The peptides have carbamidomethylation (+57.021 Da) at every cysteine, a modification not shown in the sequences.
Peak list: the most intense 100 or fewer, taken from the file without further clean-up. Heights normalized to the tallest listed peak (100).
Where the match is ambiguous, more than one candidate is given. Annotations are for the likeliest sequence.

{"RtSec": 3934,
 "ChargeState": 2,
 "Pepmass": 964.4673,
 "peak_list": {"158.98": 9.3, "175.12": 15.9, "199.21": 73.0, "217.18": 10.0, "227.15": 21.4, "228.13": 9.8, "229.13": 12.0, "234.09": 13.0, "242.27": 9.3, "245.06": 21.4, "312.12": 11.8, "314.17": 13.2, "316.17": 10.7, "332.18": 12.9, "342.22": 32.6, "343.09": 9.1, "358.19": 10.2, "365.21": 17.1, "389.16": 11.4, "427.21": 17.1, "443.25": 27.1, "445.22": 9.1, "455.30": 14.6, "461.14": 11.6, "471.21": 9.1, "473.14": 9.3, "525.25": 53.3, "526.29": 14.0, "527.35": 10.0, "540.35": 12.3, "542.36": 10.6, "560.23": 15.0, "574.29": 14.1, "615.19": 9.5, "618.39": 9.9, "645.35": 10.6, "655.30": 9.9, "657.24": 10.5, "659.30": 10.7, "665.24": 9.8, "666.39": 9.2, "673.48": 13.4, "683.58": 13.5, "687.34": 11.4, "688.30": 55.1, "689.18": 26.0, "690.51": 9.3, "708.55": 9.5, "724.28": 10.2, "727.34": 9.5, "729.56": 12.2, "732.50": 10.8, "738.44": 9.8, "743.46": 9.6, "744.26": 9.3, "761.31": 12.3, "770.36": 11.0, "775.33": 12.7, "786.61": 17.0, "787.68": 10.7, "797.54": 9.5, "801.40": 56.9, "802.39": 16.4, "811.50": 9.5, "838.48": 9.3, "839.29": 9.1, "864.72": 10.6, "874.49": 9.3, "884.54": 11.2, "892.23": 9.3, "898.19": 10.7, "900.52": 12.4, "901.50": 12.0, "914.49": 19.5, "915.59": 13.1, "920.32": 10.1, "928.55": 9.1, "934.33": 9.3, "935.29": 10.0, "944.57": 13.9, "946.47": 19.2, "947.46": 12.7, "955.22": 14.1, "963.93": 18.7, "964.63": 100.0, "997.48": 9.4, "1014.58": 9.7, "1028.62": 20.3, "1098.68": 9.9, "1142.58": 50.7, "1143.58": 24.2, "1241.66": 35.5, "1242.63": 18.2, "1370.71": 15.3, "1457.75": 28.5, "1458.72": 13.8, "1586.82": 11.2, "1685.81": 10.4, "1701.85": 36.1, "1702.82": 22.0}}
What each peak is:
- a(2), 199.21
- y(2)-NH3, 217.18
- b(2), 227.15
- y(2), 234.09
- a(3), 314.17
- b(3), 342.22
- y(3), 365.21
- a(4), 443.25
- b(4), 471.21
- y(4), 525.25
- y(4) M+1, 526.29
- b(5)-H2O, 540.35
- a(6), 659.30
- b(6), 687.34
- y(5), 688.30
- y(5) M+1, 689.18
- y(12)++, 729.56
- y(6), 801.40
- y(6) M+1, 802.39
- b(8), 900.52
- y(7), 914.49
- y(7) M+1, 915.59
- b(9)-NH3, 997.48
- b(9), 1014.58
- y(8), 1028.62
- y(9), 1142.58
- y(9) M+1, 1143.58
- y(10), 1241.66
- y(10) M+1, 1242.63
- y(11), 1370.71
- y(12), 1457.75
- y(12) M+1, 1458.72
- y(13), 1586.82
- y(14), 1701.85
- y(14) M+1, 1702.82
Possible sequences:
1. IIDESEVNNILYCMSK, 0.99
Chemical formula: C82H134N20O29S2; Calculated mass: 1926.9067 Da; Error: +6.9 ppm; Intensity explained: 50%; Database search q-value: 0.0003; From protein: RNA uridylyltransferase (Tb10.100.0050, Q38CM2); Position in protein: 223-238; Protein's organism: Trypanosoma brucei; Order not shown by the fragments: S15-K16

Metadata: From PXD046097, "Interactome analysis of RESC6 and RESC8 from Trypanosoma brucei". The material is from Trypanosoma brucei. The sample was digested using trypsin. The peptide ions were fragmented by HCD; the mass spectrometer was Orbitrap Fusion Lumos. Fragment tolerance: 0.5 m/z.